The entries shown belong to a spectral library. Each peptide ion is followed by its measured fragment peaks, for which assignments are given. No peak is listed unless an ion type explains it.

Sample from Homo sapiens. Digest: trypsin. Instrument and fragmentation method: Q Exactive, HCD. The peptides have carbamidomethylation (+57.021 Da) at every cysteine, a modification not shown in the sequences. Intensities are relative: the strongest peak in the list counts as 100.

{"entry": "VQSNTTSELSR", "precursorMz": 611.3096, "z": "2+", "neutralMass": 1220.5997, "m_z": [175.120, 200.140, 211.108, 216.099, 228.135, 262.152, 296.162, 303.131, 315.167, 375.236, 488.741, 504.280, 552.770, 591.312, 602.802, 692.359, 775.396, 793.408, 890.430, 907.450, 976.471, 977.460, 994.483, 1105.514], "rel": [7, 4, 22, 3, 36, 8, 2, 2, 5, 7, 2, 4, 16, 16, 2, 17, 2, 13, 2, 18, 8, 12, 100, 8], "label": ["y1", "a2", "b2-NH3", "QS internal", "b2", "y2", "y5²⁺", "SNT internal", "b3", "y3", "y9-H2O²⁺", "y4", "y10-H2O²⁺", "y5", "prec-NH3²⁺", "y6", "y7-H2O", "y7", "y8-NH3", "y8", "y9-H2O", "y9-NH3", "y9", "y10-NH3"]}
How sure: 0.99

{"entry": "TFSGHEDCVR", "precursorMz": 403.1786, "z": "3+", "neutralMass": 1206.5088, "m_z": [120.081, 167.093, 175.120, 195.089, 221.129, 249.124, 264.110, 267.109, 282.121, 408.178, 434.219, 436.689, 471.200, 480.205, 544.734, 549.247, 553.741, 660.281, 678.290, 815.348, 872.372], "rel": [47, 5, 35, 13, 100, 6, 10, 5, 18, 72, 21, 24, 8, 59, 4, 28, 11, 6, 61, 9, 6], "label": ["imm(F)", "GH-CO internal", "y1", "GH internal", "a2", "b2", "SGH-H2O internal", "HE internal", "SGH internal", "y6²⁺", "y3", "y7²⁺", "y8-H2O²⁺", "y8²⁺", "y9-H2O²⁺", "y4", "y9²⁺", "y5-H2O", "y5", "y6", "y7"]}
How sure: 0.99

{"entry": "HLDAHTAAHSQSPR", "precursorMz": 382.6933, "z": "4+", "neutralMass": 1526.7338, "m_z": [175.120, 223.156, 251.151, 272.172, 348.168, 356.181, 359.205, 364.679, 366.178, 373.686, 378.189, 378.439, 400.197, 437.216, 470.238, 477.743, 487.264, 574.297], "rel": [100, 28, 36, 46, 40, 38, 81, 29, 54, 51, 52, 36, 27, 54, 26, 44, 47, 84], "label": ["y1", "a2", "b2", "y2", "b3-H2O", "y6²⁺", "y3", "b7-H2O²⁺", "b3", "b7²⁺", "prec-H2O⁴⁺", "prec-NH3⁴⁺", "b8-H2O²⁺", "b4", "y4-NH3", "y9²⁺", "y4", "y5"]}
How sure: 0.99

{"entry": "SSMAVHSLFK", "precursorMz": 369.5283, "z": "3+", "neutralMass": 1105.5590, "m_z": [120.081, 129.103, 130.087, 147.077, 147.113, 175.072, 290.118, 294.182, 307.178, 308.172, 316.183, 338.183, 365.717, 395.205, 401.236, 407.266, 466.755, 485.253, 494.299, 613.350, 631.358, 730.427, 801.464], "rel": [55, 57, 40, 100, 53, 60, 17, 36, 15, 14, 49, 17, 19, 12, 32, 16, 15, 16, 54, 18, 72, 35, 57], "label": ["imm(F)", "y1-H2O", "y1-NH3", "a2", "y1", "b2", "SMA internal", "y2", "y5-H2O²⁺", "AVH internal", "y5²⁺", "HSL internal", "y6²⁺", "AVHS internal", "y7²⁺", "y3", "y8²⁺", "HSLF internal", "y4", "y5-H2O", "y5", "y6", "y7"]}
How sure: 0.99